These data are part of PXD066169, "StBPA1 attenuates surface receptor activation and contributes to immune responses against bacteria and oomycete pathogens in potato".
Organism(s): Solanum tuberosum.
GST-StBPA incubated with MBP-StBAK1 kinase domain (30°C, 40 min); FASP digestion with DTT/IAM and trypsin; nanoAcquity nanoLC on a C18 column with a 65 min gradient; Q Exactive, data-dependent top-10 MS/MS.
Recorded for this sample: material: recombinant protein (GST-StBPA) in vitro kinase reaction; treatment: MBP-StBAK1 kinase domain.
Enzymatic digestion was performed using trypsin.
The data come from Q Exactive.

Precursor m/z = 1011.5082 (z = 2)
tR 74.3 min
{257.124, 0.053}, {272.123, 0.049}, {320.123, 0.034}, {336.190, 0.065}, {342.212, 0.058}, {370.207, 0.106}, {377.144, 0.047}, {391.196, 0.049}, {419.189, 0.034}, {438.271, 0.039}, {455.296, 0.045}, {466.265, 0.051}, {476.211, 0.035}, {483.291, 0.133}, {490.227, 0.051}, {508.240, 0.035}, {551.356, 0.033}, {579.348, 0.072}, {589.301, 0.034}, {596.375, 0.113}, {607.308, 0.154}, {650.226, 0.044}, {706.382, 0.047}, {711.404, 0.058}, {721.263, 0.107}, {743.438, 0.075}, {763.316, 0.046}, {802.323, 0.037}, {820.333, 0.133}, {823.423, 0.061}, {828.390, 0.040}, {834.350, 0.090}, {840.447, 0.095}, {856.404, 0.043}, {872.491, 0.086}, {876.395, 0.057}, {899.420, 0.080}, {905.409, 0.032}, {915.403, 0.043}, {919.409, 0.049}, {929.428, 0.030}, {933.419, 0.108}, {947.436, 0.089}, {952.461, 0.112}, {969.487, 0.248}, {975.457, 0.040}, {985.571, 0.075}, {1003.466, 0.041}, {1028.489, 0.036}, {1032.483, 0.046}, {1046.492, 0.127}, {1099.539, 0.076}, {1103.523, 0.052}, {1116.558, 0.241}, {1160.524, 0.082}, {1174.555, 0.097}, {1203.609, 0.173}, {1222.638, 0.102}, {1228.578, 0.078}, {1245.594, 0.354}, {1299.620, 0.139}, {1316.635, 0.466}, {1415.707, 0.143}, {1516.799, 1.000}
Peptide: AANILLDEEFEAVVGDFGL (0.99)
Mods: none | Elemental formula: C92H140N20O31 | Precursor mass error: +1.2 ppm | Cleavages seen: 13 of 18 | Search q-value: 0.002 | Peptide ends: one end was not made by the enzyme | Order not shown by the fragments: A1-N3, G15-D16, F17-L19
Peaks accounted for: [(257.124, "b3"), (272.123, "internal VGD"), (320.123, "internal GDF"), (336.190, "y3"), (342.212, "a4"), (370.207, "b4"), (377.144, "internal GDFG"), (419.189, "internal VGDF"), (455.296, "a5"), (466.265, "b5-NH3"), (483.291, "b5"), (490.227, "y5-H2O"), (508.240, "y5"), (579.348, "b6-NH3"), (589.301, "y6-H2O"), (596.375, "b6"), (607.308, "y6"), (706.382, "y7"), (711.404, "b7"), (823.423, "b8-NH3"), (840.447, "b8"), (952.461, "b9-NH3"), (969.487, "b9"), (1099.539, "b10-NH3"), (1116.558, "b10"), (1228.578, "b11-NH3"), (1245.594, "b11"), (1299.620, "b12-NH3"), (1316.635, "b12"), (1415.707, "b13")]